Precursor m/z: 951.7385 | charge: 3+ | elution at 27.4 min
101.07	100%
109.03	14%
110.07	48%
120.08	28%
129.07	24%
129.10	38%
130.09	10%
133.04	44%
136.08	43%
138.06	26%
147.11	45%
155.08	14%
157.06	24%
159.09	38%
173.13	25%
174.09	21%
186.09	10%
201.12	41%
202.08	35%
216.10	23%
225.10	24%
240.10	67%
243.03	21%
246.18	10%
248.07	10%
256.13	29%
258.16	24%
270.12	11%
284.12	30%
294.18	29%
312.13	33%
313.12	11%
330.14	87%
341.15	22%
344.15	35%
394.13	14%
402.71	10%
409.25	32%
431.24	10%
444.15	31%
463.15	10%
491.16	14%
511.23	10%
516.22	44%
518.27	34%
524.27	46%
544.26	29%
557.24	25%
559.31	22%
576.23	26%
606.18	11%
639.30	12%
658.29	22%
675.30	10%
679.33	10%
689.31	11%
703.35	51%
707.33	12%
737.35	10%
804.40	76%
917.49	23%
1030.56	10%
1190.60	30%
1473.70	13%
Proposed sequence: NSQWVC(+57.02)SNEDC(+57.02)PGEC(+57.02)LITGQSHFK [confident, 99%]
Modifications: carbamidomethylation on C6, carbamidomethylation on C11 and carbamidomethylation on C15
Precursor error: -0.6 ppm
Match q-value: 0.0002
Order not shown by the fragments: N1-S2, V5-C11, P12-E14, G19-Q20
Peak labels:
y1	147.11
y2	294.18
y3	431.24
y4	518.27
y6	703.35
y7	804.40
y7^2	402.71
y8	917.49
y9	1030.56
y10	1190.60
y13	1473.70
y13^2	737.35
b2	202.08
b3	330.14
b4	516.22
y1-H2O	129.10
y1-NH3	130.09
b3-H2O	312.13
b3-NH3	313.12
a2	174.09
int(PGE)	284.12
int(C(+57.02)PGE)	444.15
int(C(+57.02)SNE)	491.16
int(PGEC(+57.02)L)	557.24
Q immonium	101.07
H immonium	110.07
F immonium	120.08
C(cam) immonium	133.04
W immonium	159.09

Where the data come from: The digestion used trypsin. MS instrument: Q Exactive | fragmentation: HCD.